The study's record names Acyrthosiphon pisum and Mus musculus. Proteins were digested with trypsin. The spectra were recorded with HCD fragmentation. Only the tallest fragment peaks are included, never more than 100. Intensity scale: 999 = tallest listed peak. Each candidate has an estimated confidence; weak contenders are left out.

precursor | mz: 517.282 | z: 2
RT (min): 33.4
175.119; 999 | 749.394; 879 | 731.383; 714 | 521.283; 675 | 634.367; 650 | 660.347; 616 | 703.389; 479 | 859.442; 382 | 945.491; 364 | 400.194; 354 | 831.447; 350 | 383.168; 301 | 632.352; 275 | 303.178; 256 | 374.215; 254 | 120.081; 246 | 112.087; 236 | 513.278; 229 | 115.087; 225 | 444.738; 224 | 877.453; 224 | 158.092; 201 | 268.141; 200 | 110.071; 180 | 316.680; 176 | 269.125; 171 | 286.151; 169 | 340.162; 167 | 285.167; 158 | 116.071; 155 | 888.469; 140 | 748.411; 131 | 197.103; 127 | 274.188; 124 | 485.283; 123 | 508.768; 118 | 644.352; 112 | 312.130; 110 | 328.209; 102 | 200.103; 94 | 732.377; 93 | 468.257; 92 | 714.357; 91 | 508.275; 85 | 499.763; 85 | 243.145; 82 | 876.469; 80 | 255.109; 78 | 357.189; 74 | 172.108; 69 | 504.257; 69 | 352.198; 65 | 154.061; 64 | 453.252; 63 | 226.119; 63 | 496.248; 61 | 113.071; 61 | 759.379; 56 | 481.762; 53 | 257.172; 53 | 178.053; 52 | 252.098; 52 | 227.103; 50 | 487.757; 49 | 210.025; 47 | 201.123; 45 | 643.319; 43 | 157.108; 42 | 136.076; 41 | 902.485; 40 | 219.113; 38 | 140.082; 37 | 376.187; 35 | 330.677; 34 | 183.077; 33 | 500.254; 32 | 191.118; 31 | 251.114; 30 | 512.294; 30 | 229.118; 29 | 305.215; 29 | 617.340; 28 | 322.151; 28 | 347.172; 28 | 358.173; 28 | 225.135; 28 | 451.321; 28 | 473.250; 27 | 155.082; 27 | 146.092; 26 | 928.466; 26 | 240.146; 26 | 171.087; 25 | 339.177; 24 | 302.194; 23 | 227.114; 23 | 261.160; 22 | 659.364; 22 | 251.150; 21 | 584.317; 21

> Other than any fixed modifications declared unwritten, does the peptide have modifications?
None.

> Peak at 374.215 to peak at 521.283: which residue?
The gap comes to 147.068. The residue that fits is phenylalanine (F), residue mass 147.068.

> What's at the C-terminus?
Arginine, R.

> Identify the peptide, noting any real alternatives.
AGRDIFAQR
Confidence in the match: secure
Competing matches: -

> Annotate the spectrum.
175.119 (y1), 749.394 (y6), 731.383 (b7), 521.283 (y4), 634.367 (y5), 660.347 (b6), 703.389 (a7), 859.442 (b8), 945.491 (y8-NH3), 400.194 (b4), 831.447 (a8), 383.168 (b4-NH3), 632.352 (a6), 303.178 (y2), 374.215 (y3), 120.081 (Imm-F), 112.087 (Imm-R-NH3), 513.278 (b5), 444.738 (y7-NH3^2), 158.092 (y1-NH3), 268.141 (b3-NH3), 286.151 (y2-NH3), 285.167 (b3), 888.469 (y7-NH3), 485.283 (a5), 508.768 (precursor-NH3^2), 200.103 (int(AQ)), 714.357 (b7-NH3), 508.275 (precursor-H2O^2), 357.189 (y3-NH3), 172.108 (int(AQ-CO)), 504.257 (y4-NH3), 453.252 (y7^2), 496.248 (b5-NH3), 481.762 (y8^2), 257.172 (a3), 201.123 (int(DI-CO)), 643.319 (b6-NH3), 157.108 (y1-H2O), 219.113 (int(FA)), 376.187 (int(DIF)), 330.677 (b6^2), 191.118 (int(FA-CO)), 229.118 (int(DI)), 617.340 (y5-NH3), 347.172 (int(FAQ)), 473.250 (y8-NH3^2), 261.160 (int(IF))

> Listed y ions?
y1, y2, y3, y4, y5, y6, y7 and y8.

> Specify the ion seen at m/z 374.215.
That's y3 at m/z 374.215, in other words the last 3 residues (AQR), charge 1+.

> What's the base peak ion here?
The peak at m/z 175.119 is assigned to y1, which represents the last residue (R), charge 1+.